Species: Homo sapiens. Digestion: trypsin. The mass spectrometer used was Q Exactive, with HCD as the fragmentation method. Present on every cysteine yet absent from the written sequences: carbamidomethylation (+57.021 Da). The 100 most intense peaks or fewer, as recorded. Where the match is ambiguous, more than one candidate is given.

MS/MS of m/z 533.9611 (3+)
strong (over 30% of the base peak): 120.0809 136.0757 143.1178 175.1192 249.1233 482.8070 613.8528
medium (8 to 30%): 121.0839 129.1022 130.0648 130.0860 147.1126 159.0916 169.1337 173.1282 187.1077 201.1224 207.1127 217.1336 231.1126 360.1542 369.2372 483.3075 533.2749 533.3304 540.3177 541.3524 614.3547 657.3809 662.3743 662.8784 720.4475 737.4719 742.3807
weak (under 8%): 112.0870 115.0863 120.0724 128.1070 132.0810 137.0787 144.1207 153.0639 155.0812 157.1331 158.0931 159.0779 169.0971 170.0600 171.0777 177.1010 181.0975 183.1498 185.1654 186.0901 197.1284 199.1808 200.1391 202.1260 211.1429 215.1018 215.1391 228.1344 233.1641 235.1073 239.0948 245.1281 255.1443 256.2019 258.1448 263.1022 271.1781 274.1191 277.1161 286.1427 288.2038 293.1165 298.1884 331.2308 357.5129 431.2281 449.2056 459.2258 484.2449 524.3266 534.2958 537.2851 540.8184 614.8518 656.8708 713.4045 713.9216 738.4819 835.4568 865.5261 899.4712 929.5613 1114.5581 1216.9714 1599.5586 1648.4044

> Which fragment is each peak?
175.12 y1 +R, 541.35 y4 +PLR, 271.18 y4^2+, 737.47 y6 +PV, 369.24 y6^2+, 865.53 y7 +Q, 482.81 y8^2+ +V, 540.32 y9^2+ +D, 613.85 y10^2+ +F, 662.37 y11^2+ +P, 277.12 b2 +EF, 158.09 y1-17, 524.33 y4-17, 720.45 y6-17, 249.12 a2, 360.15 int(PFD), 112.09 R-17 immonium, 120.08 F immonium, 121.08 F immonium iso1, 483.31 y8^2+ iso1, 540.82 y9^2+ iso1, 614.35 y10^2+ iso1, 614.85 y10^2+ iso2, 662.88 y11^2+ iso1, 738.48 y6 iso1

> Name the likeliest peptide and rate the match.
EFPFDVQPVPLRR - 99%